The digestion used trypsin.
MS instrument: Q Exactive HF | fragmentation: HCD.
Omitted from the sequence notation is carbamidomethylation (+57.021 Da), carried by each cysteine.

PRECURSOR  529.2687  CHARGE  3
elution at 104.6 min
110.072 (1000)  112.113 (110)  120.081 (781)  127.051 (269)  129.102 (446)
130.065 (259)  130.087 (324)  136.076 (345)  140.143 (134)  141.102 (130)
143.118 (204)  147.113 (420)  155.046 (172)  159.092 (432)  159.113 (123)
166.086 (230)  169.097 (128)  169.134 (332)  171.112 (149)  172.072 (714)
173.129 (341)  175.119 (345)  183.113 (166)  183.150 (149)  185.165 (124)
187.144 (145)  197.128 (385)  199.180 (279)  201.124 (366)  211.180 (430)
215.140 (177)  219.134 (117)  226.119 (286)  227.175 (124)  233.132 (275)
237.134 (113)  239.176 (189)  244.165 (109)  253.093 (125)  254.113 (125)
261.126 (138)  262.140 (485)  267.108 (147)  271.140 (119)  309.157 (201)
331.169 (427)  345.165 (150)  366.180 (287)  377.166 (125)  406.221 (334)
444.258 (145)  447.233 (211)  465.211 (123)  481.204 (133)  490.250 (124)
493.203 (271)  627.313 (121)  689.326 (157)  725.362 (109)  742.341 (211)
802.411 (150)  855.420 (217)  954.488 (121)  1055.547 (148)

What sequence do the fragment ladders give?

With a charge of 3+, the precursor at m/z 529.2687 amounts to 1584.784 Da as a neutral molecule.

With water plus a proton (19.018) as the starting point, the y ladder from the C-terminus reads:
y1 147.113: +128.095 = K
y2 262.140: +115.027 = D
y3 377.166: +115.026 = D
y4 490.250: +113.084 = L/I
y5 627.313: +137.063 = H
y6 742.341: +115.028 = D
y7 855.420: +113.079 = L/I
y8 954.488: +99.068 = V
y9 1055.547: +101.059 = T
Step from the final y ion to the whole peptide (MH+): 530.24 = a gap, left open

The b series is read from the N-terminus and starts from a proton (1.007):
b2 172.072: +171.065 = a mass that would fit G + N
b3 271.140: +99.068 = V

Given the precursor mass, the b ion at 271.140 and the y ion at 1055.547 break bonds that are 260.11 apart: a mass that would fit L/I + M(+15.99), or P + Y

Combined: [171.065]V[260.11]TVLDHLDDK. These steps give only the mass of each gap. Mass does not tell L from I, so L stands for either.

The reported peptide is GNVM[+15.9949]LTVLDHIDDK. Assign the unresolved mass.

The gap of 171.065 is GN, calculated 171.064.
The gap of 260.11 is M[+15.9949]L, calculated 260.119.
Its calculated mass is 1584.782 Da, and the precursor gives 1584.784.

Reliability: 99%
Identified fragments:
110.072,Imm-H
129.102,y1-H2O
130.087,y1-NH3
147.113,y1
155.046,b2-NH3
172.072,b2
254.113,b3-NH3
262.140,y2
271.140,b3
366.180,internal LDH
377.166,y3
481.204,internal DHID
490.250,y4
627.313,y5
742.341,y6
855.420,y7
954.488,y8
1055.547,y9